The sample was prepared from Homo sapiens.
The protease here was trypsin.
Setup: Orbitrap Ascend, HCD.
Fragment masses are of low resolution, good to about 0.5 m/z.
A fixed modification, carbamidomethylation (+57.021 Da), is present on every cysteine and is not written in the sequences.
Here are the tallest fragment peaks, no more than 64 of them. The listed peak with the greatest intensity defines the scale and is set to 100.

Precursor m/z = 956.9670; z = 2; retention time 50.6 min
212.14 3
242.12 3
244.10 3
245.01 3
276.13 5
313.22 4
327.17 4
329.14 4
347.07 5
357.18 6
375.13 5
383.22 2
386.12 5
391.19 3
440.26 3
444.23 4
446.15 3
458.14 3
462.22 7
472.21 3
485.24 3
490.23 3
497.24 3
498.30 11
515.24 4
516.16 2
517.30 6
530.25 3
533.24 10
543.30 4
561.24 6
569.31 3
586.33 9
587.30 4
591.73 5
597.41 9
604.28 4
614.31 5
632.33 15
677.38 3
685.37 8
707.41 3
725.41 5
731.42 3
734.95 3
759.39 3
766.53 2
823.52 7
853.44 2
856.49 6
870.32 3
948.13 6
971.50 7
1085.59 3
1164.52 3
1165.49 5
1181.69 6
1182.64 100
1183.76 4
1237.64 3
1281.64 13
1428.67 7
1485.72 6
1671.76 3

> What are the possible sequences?
AAVDAGFVPNDMQVGQTGK[Label:13C(6)15N(2)], 99%

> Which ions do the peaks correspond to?
y11 at 1182.64, b7 at 632.33, y12 at 1281.64, y5 at 498.30, y6 at 597.41, y13 at 1428.67, y9 at 971.50, y14 at 1485.72, y8 at 856.49, precursor-18^2 at 948.13, b4 at 357.18, y11-17 at 1165.49, b7-18 at 614.31, y7 at 725.41, a7 at 604.28, a4 at 329.14, y3 at 313.22, y11 M+1 at 1183.76, y10^2 at 543.30, y10 at 1085.59, y16 at 1671.76, y11-18 at 1164.52, b8 at 731.42, b6 at 485.24, y7-18 at 707.41, b3 at 242.12, y2 at 212.14

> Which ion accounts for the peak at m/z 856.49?
The peak at m/z 856.49 belongs to y8, i.e. the last 8 residues (MQVGQTGK), charge 1+.

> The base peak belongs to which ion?
The ion y11 accounts for m/z 1182.64: the last 11 residues (PNDMQVGQTGK), charge 1+.